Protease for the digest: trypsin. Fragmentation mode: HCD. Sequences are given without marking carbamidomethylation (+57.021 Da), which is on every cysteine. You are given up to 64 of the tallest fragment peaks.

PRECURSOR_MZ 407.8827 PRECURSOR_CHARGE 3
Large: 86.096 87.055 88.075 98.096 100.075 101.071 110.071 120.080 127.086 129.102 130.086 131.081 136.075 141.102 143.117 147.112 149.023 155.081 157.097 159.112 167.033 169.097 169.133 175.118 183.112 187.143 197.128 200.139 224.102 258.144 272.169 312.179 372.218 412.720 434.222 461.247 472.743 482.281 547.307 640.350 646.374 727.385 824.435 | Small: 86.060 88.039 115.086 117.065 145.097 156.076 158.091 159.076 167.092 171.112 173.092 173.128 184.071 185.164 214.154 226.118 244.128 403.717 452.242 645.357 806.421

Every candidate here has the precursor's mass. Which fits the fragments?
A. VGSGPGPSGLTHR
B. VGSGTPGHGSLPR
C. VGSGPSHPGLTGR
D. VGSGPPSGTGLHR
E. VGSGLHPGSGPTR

D (VGSGPPSGTGLHR). Series b and y, matched ions: 7 for A, 5 for B, 6 for C, 10 for D and 4 for E.

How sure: confident
Labelled peaks: y1 at 175.118, y2 at 312.179, y4 at 482.281, y6 at 640.350, y7 at 727.385, y8 at 824.435, y8^2+ at 412.720, y9^2+ at 461.247, b2 at 157.097, b3 at 244.128, y1-NH3 at 158.091, y8-H2O at 806.421, y8-H2O^2+ at 403.717, y9-H2O^2+ at 452.242, b3-H2O at 226.118, a2 at 129.102, immonium L/I at 86.096, immonium H at 110.071